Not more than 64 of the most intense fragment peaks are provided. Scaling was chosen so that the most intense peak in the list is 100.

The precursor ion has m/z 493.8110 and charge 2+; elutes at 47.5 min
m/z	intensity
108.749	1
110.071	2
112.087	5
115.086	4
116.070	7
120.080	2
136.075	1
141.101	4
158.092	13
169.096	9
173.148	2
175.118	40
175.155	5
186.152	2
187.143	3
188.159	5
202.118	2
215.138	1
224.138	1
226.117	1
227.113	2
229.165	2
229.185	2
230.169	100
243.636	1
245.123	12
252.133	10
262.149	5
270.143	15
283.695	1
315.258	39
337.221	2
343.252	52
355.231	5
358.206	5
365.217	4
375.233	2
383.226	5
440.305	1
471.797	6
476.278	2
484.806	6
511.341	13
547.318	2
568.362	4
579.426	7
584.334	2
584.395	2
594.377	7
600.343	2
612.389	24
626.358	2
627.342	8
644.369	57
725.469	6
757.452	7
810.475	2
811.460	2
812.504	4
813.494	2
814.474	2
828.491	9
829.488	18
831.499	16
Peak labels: 175.118 [y1]; 262.149 [y2]; 375.233 [y3]; 476.278 [y4]; 547.318 [y5]; 644.369 [y6]; 343.252 [b1]; 440.305 [b2]; 511.341 [b3]; 612.389 [b4]; 725.469 [b5]; 812.504 [b6]; 158.092 [y1-NH3]; 245.123 [y2-NH3]; 358.206 [y3-NH3]; 626.358 [y6-H2O]; 627.342 [y6-NH3]; 594.377 [b4-H2O]; 315.258 [a1]; 584.395 [a4]; 484.806 [p-H2O^2+]; 141.101 [int(PA-CO)]; 169.096 [int(PA)]; 187.143 [int(TL-CO)]; 215.138 [int(TL)]; 252.133 [int(PAT-H2O)]; 270.143 [int(PAT)]; 383.226 [int(PATL)]; 112.087 [imm. R-NH3]; 230.169 [intact tag]
Suggested sequence: [TMT6plex]-LPATLSR
Confidence: confident, 99%
Could also be: n/a
Modifications: a TMT 6/10/11-plex tag on the N-terminus; Molecular formula: C41[13C]4H80N11[15N]O12; Calculated monoisotopic mass: 985.6123 Da; Share of listed intensity explained: 77%; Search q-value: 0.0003; From protein: Chromodomain helicase DNA binding protein 3 (Chd3, B1AR17); Position in protein: 1935-1941; Protein's organism: Mus musculus

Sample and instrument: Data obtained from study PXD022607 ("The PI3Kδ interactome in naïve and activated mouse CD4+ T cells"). The sample originates from Mus musculus. The sample: material: CD4+ T cell blasts; extract: streptavidin affinity purification; mixed: p110δ-AviTag vs control pull-down, unstimulated vs TCR-stimulated. Peptides were produced with trypsin as the protease. Mass spectrometer: Q Exactive Plus. Fragmentation method: HCD.